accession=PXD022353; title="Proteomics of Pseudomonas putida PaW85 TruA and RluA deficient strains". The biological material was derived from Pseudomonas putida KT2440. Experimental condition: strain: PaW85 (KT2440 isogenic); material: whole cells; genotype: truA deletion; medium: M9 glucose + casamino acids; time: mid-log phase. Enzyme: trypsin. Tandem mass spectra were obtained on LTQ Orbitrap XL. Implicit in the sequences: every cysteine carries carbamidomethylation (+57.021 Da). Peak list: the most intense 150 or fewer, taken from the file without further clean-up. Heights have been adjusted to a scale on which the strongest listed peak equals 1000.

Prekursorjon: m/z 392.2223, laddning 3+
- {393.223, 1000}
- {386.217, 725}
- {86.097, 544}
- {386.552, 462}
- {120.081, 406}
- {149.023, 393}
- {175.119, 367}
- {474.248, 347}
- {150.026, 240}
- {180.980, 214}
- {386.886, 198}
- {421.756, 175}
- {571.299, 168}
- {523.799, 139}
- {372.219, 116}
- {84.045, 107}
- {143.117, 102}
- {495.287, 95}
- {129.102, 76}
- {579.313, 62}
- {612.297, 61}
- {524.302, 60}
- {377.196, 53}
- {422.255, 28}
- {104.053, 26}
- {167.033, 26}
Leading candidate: QGFVRLPAMR - 0.99
Modified residues: none; Explained intensity: 65%; Cleavages seen: 7 of 9; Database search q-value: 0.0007; Protein match: Beta-hexosaminidase (nagZ, Q88KZ4); Taxon: Pseudomonas putida; Neutral mass: 1173.645 Da; Order not fixed by the main ion series: R5-L6, A8-M9
Fragment annotation: 175.119 -> y1 +R; 377.196 -> y3 +AM; 474.248 -> y4 +P; 372.219 -> y6 2+ +RL; 421.756 -> y7 2+ +V; 495.287 -> y8 2+ +F; 523.799 -> y9 2+ +G; 571.299 -> b5-NH3; 386.217 -> precursor-H2O 3+; 84.045 -> Imm-Q-NH3; 86.097 -> Imm-L/I; 104.053 -> Imm-M; 120.081 -> Imm-F; 386.552 -> precursor-H2O 3+ isotope; 386.886 -> precursor-H2O 3+ 2nd isotope; 422.255 -> y7 2+ isotope; 524.302 -> y9 2+ isotope